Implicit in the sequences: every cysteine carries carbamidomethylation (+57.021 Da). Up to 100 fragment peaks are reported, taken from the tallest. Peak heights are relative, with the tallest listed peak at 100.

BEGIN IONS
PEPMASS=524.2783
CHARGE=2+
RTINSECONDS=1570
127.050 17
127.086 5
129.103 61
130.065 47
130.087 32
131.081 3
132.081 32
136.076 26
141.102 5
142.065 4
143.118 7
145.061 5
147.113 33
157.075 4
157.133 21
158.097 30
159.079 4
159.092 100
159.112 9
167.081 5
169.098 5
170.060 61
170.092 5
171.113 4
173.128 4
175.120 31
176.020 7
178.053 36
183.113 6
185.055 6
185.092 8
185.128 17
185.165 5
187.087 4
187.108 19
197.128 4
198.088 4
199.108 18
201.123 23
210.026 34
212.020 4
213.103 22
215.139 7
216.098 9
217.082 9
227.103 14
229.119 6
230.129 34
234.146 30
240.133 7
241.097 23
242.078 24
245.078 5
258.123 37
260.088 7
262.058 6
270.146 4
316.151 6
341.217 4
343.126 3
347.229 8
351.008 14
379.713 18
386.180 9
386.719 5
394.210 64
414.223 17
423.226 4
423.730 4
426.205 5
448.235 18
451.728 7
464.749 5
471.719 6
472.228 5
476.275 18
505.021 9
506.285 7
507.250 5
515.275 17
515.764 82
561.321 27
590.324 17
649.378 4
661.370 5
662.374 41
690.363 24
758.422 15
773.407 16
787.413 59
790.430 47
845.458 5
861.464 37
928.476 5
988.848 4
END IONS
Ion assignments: 147.113 y1 +K | 234.146 y2 +S | 347.229 y3 +L | 476.275 y4 +E | 662.374 y6 +SV | 790.430 y7 +Q | 861.464 y8 +A | 258.123 b2 +WA | 386.180 b3 +Q | 129.103 y1-H2O | 130.087 y1-NH3 | 773.407 y7-NH3 | 386.719 y7-H2O²⁺ | 230.129 a2 | 515.275 precursor-H2O²⁺ | 515.764 precursor-NH3²⁺ | 316.151 int. SVE | 159.092 W immonium
Proposed sequence: WAQSVELSK
Confidence: secure
Calculated monoisotopic mass: 1046.5397 Da | Mass error: +2.3 ppm | Matched intensity: 37% | Bonds covered: 7 of 8 | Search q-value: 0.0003 | Species: Dictyostelium discoideum | Observed mass: 1046.542 Da | Residues the ladder does not order: S4-V5

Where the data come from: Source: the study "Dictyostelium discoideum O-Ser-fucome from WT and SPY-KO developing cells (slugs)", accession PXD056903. Origin (species): Dictyostelium discoideum. Conditions of this sample: strain: AX3; genotype: wild type; treatment: immunoprecipitation with anti-O-Ser-fucose antibody; extract: anti-FOS immunoprecipitate. The digestion used trypsin. Note that the data were acquired on Q Exactive Plus with HCD fragmentation.